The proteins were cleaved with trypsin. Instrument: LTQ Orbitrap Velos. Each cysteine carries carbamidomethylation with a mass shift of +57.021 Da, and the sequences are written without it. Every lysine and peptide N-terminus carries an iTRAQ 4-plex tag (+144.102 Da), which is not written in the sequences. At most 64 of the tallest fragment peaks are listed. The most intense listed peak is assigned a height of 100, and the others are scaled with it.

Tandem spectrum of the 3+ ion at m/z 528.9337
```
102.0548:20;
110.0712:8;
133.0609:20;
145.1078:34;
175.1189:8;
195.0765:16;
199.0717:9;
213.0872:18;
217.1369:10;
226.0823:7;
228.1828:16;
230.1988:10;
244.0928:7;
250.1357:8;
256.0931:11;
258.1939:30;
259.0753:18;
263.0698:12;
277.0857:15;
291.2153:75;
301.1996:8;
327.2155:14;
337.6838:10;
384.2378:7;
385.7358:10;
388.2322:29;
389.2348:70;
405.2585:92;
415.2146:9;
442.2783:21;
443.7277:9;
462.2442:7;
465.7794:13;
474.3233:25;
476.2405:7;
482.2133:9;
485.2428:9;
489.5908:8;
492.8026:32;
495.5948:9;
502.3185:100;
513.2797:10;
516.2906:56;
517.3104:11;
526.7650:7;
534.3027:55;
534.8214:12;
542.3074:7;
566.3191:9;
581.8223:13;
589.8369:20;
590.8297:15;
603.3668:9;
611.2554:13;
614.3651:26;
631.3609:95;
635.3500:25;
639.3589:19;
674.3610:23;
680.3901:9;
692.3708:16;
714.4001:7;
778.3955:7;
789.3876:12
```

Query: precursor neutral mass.
Result 1583.779 Da; calc: (m/z − 1.00728) × 3.

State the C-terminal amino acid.
K (lysine).

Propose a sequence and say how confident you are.
LMIEM(ox)DGTENK (prob. 0.99)

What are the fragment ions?
291.2153 = y1, 405.2585 = y2, 534.3027 = y3, 635.3500 = y4, 692.3708 = y5, 258.1939 = b1, 389.2348 = b2, 502.3185 = b3, 631.3609 = b4, 778.3955 = b5, 388.2322 = y2-NH3, 516.2906 = y3-H2O, 674.3610 = y5-H2O, 337.6838 = y5-H2O^2+, 789.3876 = y6-H2O, 714.4001 = b5-CH4SO, 230.1988 = a1, 474.3233 = a3, 603.3668 = a4, 226.0823 = int EN-H2O, 244.0928 = int EN, 259.0753 = int EM(ox)-H2O, 263.0698 = int M(ox)D, 277.0857 = int EM(ox), 102.0548 = imm(E), 145.1078 = cleaved tag